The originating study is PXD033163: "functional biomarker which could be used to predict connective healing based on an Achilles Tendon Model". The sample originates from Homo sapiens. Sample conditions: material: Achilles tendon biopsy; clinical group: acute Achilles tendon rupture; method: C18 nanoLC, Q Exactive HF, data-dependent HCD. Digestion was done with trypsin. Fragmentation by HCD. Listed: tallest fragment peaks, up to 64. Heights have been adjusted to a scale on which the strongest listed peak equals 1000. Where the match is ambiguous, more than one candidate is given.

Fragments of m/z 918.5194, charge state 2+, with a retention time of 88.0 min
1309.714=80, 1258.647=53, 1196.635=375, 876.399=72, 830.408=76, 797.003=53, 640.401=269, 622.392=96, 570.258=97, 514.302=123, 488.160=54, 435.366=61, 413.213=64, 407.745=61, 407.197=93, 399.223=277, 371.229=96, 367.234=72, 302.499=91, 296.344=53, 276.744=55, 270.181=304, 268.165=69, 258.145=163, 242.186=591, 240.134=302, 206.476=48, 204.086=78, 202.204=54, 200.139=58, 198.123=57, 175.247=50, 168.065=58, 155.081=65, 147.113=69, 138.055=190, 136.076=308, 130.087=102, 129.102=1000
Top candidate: (cam)-VLEKLPGLVFLYMEK (medium, 70%)
Precursor neutral mass: 1835.024 Da
Explained peaks: 129.10: a1; 242.19: a2; 1196.64: y10; 136.08: immonium Y; 270.18: b2; 399.22: b3; 640.40: b5; 258.15: y2-H2O; 514.30: internal-PGLVF; 130.09: y1-NH3; 570.26: y4; 371.23: a3; 622.39: b5-H2O; 407.20: y3; 1309.71: y11; 830.41: y6; 367.23: internal-PGLV; 147.11: y1; 268.17: internal-LPG; 155.08: internal-PG